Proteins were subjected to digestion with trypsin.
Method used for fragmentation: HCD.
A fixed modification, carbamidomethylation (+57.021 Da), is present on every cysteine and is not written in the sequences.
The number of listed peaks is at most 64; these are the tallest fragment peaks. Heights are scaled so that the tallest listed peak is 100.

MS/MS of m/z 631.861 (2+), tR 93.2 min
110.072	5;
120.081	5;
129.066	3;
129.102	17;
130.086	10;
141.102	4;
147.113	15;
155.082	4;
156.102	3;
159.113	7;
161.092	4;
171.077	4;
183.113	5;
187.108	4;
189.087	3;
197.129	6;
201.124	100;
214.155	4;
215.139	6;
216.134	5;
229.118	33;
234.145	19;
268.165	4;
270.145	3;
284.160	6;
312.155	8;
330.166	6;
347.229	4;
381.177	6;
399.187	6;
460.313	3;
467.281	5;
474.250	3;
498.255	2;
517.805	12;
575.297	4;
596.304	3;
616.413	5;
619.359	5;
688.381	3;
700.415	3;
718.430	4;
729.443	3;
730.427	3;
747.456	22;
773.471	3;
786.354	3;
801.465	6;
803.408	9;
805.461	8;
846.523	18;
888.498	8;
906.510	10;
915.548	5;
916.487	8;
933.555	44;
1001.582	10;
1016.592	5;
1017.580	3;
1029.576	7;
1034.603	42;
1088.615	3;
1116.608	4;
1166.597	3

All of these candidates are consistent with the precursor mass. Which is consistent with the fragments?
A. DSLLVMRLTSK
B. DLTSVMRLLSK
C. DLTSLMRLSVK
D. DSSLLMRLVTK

Result: B, DLTSVMRLLSK.

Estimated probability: 0.99
Fragment assignments: 129.10 = y1-H2O, 130.09 = y1-NH3, 147.11 = y1, 159.11 = internal SV-CO, 161.09 = internal TS-CO, 171.08 = internal TS-H2O, 187.11 = internal SV, 189.09 = internal TS, 197.13 = internal LT-H2O, 201.12 = a2, 215.14 = internal LT, 216.13 = y2-H2O, 229.12 = b2, 234.15 = y2, 312.16 = b3-H2O, 330.17 = b3, 347.23 = y3, 399.19 = b4-H2O, 460.31 = y4, 467.28 = y8(2+), 474.25 = internal SVMR, 498.26 = b5-H2O, 517.81 = y9(2+), 616.41 = y5, 729.44 = y6-H2O, 730.43 = y6-NH3, 747.46 = y6, 803.41 = b7, 846.52 = y7, 888.50 = a8, 915.55 = y8-H2O, 916.49 = b8, 933.56 = y8, 1001.58 = a9, 1016.59 = y9-H2O, 1017.58 = y9-NH3, 1029.58 = b9, 1034.60 = y9, 1088.62 = a10, 1116.61 = b10